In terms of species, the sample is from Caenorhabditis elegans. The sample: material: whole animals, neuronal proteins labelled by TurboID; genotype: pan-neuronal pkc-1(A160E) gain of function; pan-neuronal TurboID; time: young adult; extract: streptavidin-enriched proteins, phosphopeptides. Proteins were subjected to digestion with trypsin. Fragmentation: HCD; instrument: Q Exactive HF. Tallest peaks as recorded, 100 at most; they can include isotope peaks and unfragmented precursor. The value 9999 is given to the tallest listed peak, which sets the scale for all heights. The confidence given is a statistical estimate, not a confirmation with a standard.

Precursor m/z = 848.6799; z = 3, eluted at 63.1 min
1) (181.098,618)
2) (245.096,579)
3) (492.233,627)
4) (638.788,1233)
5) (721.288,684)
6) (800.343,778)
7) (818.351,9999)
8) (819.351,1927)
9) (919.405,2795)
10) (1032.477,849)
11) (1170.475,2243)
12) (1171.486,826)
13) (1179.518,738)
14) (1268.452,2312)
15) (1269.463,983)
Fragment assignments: 492.23 y4, 721.29 y7, 818.35 y8, 919.41 y9, 1032.48 y10, 1179.52 y11, 638.79 y12(2+), 1268.45 b10, 800.34 y8-18, 1170.48 b10-98, 245.10 internal PM(ox), 819.35 y8 13C, 1171.49 b10-98 13C, 1269.46 b10 13C
Sequence: KRNS(ph)NENDDDPM(ox)LTPGGDDTEK
Conf.: highly likely, 90%
Monoisotopic mass: 2543.0119 Da
Share of listed intensity explained: 98%
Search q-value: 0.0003
Protein's organism: Caenorhabditis elegans
Observed mass: 2543.018 Da